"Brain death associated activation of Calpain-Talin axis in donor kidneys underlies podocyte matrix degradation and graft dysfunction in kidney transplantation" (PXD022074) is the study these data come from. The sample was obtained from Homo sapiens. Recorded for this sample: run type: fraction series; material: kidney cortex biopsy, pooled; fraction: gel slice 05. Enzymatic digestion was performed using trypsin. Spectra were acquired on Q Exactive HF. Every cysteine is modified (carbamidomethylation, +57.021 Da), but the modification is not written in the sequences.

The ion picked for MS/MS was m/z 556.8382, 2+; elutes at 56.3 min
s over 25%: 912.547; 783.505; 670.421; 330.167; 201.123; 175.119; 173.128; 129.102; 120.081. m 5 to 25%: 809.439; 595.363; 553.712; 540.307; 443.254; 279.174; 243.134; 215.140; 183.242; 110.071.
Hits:
  SLELIPLTAR: 99%
Modified residues: none | Theoretical neutral mass: 1111.6601 Da | Mass error: +1.6 ppm | Cleavages seen: 5 of 9 | Protein: Ral GTPase-activating protein subunit alpha-2 (RALGAPA2, Q2PPJ7) | Location: 1367-1376 | Protein's organism: Homo sapiens | Observed mass: 1111.662 Da | Stretches of unproven order: S1-L2, P6-A9
Identified fragments: 173.128 a2+, 175.119 y1+, 201.123 b2+, 215.140 LT internal, 243.134 LE internal, 279.174 y5++, 330.167 b3+, 443.254 b4+, 540.307 y5-NH3+, 670.421 y6+, 783.505 y7+, 912.547 y8+